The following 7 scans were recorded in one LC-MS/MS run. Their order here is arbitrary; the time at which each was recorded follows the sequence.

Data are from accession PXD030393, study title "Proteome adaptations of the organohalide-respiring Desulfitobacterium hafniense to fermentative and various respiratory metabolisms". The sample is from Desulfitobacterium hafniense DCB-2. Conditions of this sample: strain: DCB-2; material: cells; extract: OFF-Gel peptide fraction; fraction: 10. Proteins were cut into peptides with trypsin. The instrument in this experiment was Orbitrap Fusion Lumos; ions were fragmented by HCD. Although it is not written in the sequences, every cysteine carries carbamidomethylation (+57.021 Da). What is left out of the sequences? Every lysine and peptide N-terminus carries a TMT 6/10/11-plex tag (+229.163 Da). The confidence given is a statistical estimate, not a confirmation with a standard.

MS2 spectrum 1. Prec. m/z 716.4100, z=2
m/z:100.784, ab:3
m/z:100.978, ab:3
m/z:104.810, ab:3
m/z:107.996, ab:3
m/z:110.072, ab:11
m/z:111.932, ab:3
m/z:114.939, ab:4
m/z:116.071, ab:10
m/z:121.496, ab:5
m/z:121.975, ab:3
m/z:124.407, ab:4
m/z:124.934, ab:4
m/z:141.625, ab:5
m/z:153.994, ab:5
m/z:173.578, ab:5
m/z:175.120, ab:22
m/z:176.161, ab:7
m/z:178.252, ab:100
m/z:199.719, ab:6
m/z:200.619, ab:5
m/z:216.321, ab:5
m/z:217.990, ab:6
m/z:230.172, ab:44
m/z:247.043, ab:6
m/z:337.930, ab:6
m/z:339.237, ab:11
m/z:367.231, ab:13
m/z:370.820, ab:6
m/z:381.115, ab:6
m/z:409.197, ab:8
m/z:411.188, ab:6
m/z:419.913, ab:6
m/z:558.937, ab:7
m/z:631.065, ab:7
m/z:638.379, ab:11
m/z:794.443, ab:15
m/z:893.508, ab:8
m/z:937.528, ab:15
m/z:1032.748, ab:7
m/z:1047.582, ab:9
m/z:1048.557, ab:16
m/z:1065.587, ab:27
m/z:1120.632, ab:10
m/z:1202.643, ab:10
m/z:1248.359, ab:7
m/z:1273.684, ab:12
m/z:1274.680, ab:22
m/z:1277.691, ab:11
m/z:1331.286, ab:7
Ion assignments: [(230.172, "tag ion"), (1065.587, "y_9+"), (175.120, "y_1+"), (1048.557, "y_9-NH3+"), (794.443, "b_5+"), (937.528, "y_8+"), (367.231, "b_1+"), (110.072, "immonium H"), (638.379, "y_5+"), (339.237, "a_1+"), (1120.632, "b_8+"), (1047.582, "y_9-H2O+"), (409.197, "y_3-NH3+"), (893.508, "b_6+")]
Assignment: HQGIEVINHR, probability 99%
RT: 49.7 min

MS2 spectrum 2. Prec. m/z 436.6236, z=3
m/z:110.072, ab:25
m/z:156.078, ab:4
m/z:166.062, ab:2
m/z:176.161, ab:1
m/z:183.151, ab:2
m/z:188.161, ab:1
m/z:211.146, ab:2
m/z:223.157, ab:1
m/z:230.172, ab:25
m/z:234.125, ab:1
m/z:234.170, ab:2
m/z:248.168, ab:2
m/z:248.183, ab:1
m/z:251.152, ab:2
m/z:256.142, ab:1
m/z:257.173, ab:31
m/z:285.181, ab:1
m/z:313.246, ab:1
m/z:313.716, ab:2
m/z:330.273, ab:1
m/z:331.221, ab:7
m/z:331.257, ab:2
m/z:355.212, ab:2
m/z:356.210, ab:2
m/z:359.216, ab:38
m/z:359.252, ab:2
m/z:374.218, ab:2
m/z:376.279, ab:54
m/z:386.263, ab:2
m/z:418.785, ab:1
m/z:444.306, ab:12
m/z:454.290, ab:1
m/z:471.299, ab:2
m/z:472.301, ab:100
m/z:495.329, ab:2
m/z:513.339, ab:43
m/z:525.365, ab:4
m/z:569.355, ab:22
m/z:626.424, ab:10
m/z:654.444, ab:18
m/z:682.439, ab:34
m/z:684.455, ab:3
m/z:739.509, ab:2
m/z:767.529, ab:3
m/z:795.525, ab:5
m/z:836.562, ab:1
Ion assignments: [(472.301, "b_2+"), (376.279, "y_1+"), (513.339, "y_2+"), (359.216, "b_1+"), (682.439, "b_4+"), (257.173, "y_2++"), (110.072, "immonium H"), (230.172, "tag ion"), (569.355, "b_3+"), (654.444, "a_4+"), (444.306, "a_2+"), (626.424, "y_3+"), (331.221, "a_1+"), (795.525, "b_5+"), (767.529, "a_5+"), (251.152, "int(LH)"), (211.146, "int(LP)"), (183.151, "int(LP-CO)"), (495.329, "y_2-H2O+"), (313.716, "y_3++"), (739.509, "y_4+"), (359.252, "y_1-NH3+"), (223.157, "int(LH-CO)"), (418.785, "y_5++"), (836.562, "y_5+"), (454.290, "b_2-H2O+")]
Assignment: ELPLLHK, probability 99%
RT: 85.4 min

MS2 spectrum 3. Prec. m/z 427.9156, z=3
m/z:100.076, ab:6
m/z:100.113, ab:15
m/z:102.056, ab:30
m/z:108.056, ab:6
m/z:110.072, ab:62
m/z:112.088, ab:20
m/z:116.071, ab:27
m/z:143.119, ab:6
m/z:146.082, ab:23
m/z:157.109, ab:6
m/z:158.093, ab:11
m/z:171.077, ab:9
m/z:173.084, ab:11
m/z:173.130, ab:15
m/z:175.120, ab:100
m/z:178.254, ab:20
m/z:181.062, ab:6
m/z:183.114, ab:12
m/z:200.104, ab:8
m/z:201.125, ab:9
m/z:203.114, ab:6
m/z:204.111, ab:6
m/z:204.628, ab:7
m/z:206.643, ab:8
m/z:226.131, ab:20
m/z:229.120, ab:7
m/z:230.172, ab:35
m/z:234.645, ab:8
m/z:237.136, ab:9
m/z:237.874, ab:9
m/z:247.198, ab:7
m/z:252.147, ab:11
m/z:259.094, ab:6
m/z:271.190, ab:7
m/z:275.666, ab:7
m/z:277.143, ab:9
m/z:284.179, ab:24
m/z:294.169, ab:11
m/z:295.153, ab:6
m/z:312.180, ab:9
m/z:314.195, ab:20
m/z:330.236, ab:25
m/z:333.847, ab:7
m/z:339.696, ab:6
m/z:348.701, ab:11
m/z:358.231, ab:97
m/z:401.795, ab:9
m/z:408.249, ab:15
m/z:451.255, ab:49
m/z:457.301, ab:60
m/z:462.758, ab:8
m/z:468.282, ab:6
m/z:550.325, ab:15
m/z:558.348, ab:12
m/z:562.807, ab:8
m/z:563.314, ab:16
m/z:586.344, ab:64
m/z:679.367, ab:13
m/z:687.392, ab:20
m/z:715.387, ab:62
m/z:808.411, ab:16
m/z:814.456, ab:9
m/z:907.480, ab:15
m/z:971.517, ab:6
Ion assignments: [(175.120, "y_1+"), (358.231, "b_1+"), (586.344, "b_3+"), (715.387, "b_4+"), (110.072, "immonium H"), (457.301, "b_2+"), (451.255, "y_3-NH3+"), (230.172, "tag ion"), (102.056, "immonium E"), (330.236, "a_1+"), (284.179, "y_4++"), (226.131, "y_3-NH3++"), (112.088, "immonium R-NH3"), (314.195, "y_2-NH3+"), (687.392, "a_4+"), (808.411, "y_6-NH3+"), (550.325, "y_4-NH3+"), (907.480, "y_7-NH3+"), (679.367, "y_5-NH3+"), (558.348, "a_3+"), (158.093, "y_1-NH3+"), (348.701, "y_5++"), (294.169, "int(HR)"), (814.456, "b_5+"), (201.125, "int(VE-CO)"), (237.136, "int(VH)"), (234.645, "y_3++"), (462.758, "y_7++"), (275.666, "y_4-NH3++"), (229.120, "int(VE)"), (157.109, "y_1-H2O+"), (339.696, "y_5-H2O++"), (259.094, "int(EE)"), (468.282, "y_3+")]
Assignment: QVEEVHRR, probability 99%
RT: 36.3 min

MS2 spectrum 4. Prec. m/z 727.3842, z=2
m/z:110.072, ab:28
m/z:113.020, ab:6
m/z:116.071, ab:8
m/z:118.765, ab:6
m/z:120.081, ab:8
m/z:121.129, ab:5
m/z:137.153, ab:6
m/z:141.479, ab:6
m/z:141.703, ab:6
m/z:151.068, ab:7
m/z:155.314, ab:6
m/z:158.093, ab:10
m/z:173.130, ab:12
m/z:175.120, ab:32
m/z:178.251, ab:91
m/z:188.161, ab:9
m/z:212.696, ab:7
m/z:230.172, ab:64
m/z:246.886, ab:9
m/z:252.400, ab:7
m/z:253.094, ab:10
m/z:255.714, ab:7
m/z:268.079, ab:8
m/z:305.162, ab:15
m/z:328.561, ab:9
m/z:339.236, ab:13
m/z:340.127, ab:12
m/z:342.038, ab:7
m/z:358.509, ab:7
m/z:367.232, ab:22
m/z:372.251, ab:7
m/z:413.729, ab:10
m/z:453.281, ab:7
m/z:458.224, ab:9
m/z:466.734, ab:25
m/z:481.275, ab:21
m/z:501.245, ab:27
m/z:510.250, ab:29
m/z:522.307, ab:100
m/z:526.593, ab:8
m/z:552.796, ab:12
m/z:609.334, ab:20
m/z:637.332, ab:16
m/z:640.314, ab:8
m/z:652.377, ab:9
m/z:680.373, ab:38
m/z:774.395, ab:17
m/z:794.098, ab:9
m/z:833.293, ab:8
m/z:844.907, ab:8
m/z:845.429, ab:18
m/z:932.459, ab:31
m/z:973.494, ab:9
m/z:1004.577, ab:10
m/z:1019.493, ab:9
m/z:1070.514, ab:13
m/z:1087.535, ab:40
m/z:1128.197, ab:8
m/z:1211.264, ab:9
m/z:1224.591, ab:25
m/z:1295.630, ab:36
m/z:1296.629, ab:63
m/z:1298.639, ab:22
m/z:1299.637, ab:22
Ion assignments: [(522.307, "y_4+"), (230.172, "tag ion"), (1087.535, "y_9+"), (680.373, "b_4+"), (175.120, "y_1+"), (932.459, "b_6+"), (510.250, "b_7++"), (110.072, "immonium H"), (501.245, "b_7-H2O++"), (466.734, "b_6++"), (367.232, "b_1+"), (481.275, "b_2+"), (609.334, "b_3+"), (845.429, "y_7+"), (774.395, "y_6+"), (637.332, "y_5+"), (305.162, "y_2-NH3+"), (1070.514, "y_9-NH3+"), (339.236, "a_1+"), (340.127, "int(HDS)"), (253.094, "int(HD)"), (158.093, "y_1-NH3+"), (1019.493, "b_7+"), (652.377, "a_4+"), (973.494, "y_8+"), (458.224, "b_6-NH3++"), (120.081, "immonium F"), (453.281, "a_2+")]
Assignment: HNQAHDSLFR, probability 99%
RT: 47.3 min

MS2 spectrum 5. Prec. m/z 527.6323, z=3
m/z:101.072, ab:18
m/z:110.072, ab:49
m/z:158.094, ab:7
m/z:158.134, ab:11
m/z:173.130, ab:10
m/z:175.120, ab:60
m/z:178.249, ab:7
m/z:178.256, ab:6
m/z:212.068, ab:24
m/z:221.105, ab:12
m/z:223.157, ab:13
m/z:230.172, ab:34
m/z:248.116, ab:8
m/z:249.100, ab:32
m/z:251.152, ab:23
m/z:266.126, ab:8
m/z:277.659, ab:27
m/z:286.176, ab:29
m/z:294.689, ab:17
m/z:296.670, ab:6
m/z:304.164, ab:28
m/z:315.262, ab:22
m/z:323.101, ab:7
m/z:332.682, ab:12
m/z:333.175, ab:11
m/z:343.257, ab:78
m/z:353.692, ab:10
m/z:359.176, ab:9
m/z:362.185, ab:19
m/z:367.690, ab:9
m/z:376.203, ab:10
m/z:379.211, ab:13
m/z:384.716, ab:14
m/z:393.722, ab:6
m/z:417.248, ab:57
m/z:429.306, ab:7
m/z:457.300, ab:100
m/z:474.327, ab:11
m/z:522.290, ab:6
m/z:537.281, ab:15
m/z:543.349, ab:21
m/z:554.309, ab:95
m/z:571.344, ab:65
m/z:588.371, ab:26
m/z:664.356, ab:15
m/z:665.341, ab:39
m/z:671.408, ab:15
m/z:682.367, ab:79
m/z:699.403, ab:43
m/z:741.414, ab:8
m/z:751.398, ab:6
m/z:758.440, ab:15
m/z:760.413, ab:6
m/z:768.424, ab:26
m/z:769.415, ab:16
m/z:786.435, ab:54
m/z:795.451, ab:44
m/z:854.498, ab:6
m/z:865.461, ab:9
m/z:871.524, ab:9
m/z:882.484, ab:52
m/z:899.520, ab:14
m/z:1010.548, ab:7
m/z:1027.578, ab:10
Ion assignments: [(457.300, "b_2+"), (554.309, "y_4+"), (682.367, "y_5+"), (343.257, "b_1+"), (571.344, "b_3+"), (175.120, "y_1+"), (417.248, "y_3+"), (786.435, "b_5+"), (882.484, "y_7+"), (110.072, "immonium H"), (795.451, "y_6+"), (699.403, "b_4+"), (665.341, "y_5-NH3+"), (230.172, "tag ion"), (304.164, "y_2+"), (277.659, "y_4++"), (768.424, "b_5-H2O+"), (251.152, "int(HL)"), (315.262, "a_1+"), (543.349, "a_3+"), (101.072, "immonium Q"), (769.415, "b_5-NH3+"), (671.408, "a_4+"), (664.356, "y_5-H2O+"), (758.440, "a_5+"), (537.281, "y_4-NH3+"), (899.520, "b_6+"), (379.211, "int(LQH)"), (223.157, "int(HL-CO)"), (332.682, "y_5-H2O++"), (333.175, "y_5-NH3++"), (1027.578, "b_7+"), (871.524, "a_6+"), (865.461, "y_7-NH3+"), (266.126, "int(QH)"), (1010.548, "y_8+"), (429.306, "a_2+"), (158.094, "y_1-NH3+")]
Assignment: INNQSLQHLER, probability 99%
RT: 65.5 min

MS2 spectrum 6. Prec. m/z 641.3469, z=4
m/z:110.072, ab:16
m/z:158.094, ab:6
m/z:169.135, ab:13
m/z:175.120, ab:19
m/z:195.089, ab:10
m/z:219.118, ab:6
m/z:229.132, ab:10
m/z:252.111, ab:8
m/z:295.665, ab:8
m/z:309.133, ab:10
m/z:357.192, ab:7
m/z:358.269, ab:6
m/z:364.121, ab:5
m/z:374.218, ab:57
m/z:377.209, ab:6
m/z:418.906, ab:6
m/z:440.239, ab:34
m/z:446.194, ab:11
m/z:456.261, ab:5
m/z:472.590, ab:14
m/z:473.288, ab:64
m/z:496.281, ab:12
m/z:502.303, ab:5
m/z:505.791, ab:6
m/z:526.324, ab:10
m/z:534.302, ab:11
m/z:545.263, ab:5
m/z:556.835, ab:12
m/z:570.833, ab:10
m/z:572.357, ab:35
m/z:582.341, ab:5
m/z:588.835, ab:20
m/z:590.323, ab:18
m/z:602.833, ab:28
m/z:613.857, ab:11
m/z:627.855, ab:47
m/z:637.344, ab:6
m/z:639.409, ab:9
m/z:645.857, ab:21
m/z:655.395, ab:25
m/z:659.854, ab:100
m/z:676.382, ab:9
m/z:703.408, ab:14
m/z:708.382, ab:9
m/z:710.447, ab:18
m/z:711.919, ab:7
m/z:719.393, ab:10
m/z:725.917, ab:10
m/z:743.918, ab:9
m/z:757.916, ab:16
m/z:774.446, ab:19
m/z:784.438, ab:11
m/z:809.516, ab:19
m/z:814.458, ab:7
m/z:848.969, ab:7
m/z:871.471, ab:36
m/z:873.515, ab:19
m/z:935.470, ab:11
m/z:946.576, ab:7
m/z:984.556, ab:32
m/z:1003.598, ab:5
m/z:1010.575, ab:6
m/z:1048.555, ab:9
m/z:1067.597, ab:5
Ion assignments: [(659.854, "b_10++"), (473.288, "y_5+"), (374.218, "y_4+"), (871.471, "y_9-CH4SO+"), (572.357, "y_6+"), (440.239, "b_10+++"), (984.556, "y_10-CH4SO+"), (602.833, "b_9++"), (655.395, "y_7-CH4SO+"), (774.446, "b_5+"), (175.120, "y_1+"), (873.515, "b_6+"), (809.516, "b_6-CH4SO+"), (710.447, "b_5-CH4SO+"), (590.323, "b_3+"), (110.072, "immonium H"), (757.916, "b_12++"), (703.408, "b_4+"), (472.590, "b_11+++"), (784.438, "y_8-CH4SO+"), (534.302, "b_8++"), (446.194, "int(HGHN)"), (935.470, "y_9+"), (229.132, "y_2-NH3+"), (309.133, "int(GHN)"), (526.324, "b_3-CH4SO+"), (195.089, "int(HG)"), (719.393, "y_7+"), (708.382, "b_11++"), (1048.555, "y_10+"), (639.409, "b_4-CH4SO+"), (252.111, "int(HN)"), (814.458, "b_13++"), (848.969, "b_14-H2O++"), (357.192, "y_4-NH3+"), (946.576, "b_7-CH4SO+"), (505.791, "b_7++"), (1010.575, "b_7+"), (158.094, "y_1-NH3+"), (377.209, "b_1+"), (456.261, "y_5-NH3+"), (1067.597, "b_8+"), (1003.598, "b_8-CH4SO+"), (364.121, "int(SEM(ox))")]
Assignment: M(ox)VNIAVHGHNPVLSEM(ox)VVGAAR, probability 99%
RT: 76.3 min

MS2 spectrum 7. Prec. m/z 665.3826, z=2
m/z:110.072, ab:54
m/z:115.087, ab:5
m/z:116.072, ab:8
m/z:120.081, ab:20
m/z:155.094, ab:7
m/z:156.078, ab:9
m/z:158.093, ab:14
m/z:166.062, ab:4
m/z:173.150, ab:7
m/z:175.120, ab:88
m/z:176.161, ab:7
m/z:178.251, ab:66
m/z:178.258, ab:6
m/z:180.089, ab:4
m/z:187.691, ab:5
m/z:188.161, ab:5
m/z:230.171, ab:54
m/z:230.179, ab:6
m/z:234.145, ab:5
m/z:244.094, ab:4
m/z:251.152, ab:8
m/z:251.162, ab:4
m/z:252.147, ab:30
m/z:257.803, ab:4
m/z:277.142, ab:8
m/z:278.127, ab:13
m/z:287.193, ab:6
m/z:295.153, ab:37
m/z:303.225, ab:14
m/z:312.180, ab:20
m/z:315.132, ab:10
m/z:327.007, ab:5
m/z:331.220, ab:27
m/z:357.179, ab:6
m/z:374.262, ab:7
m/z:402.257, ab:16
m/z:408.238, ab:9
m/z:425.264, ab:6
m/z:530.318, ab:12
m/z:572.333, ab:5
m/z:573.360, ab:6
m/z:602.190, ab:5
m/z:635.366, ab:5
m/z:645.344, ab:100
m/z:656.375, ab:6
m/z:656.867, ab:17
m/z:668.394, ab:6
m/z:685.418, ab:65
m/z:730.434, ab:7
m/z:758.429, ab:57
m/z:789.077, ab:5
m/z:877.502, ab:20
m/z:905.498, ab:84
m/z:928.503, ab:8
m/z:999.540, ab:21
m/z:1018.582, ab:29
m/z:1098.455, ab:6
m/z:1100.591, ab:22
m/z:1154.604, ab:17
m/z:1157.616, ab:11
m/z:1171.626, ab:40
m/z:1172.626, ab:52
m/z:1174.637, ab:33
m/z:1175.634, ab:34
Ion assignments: [(645.344, "b_4+"), (175.120, "y_1+"), (905.498, "b_6+"), (685.418, "y_5+"), (758.429, "b_5+"), (230.171, "tag ion"), (110.072, "immonium H"), (295.153, "y_2-NH3+"), (1018.582, "b_7+"), (331.220, "b_1+"), (999.540, "y_8+"), (120.081, "immonium F"), (312.180, "y_2+"), (877.502, "a_6+"), (656.867, "p-NH3++"), (402.257, "b_2+"), (158.093, "y_1-NH3+"), (303.225, "a_1+"), (530.318, "b_3+"), (315.132, "int(AQD)"), (408.238, "y_3-NH3+"), (928.503, "y_7+"), (251.152, "int(IH)"), (730.434, "a_5+"), (374.262, "a_2+"), (425.264, "y_3+"), (656.375, "p-H2O++"), (668.394, "y_5-NH3+"), (357.179, "int(QDL)"), (572.333, "y_4+"), (244.094, "int(QD)")]
Assignment: TAQDLFIHR, probability 99%
RT: 73.5 min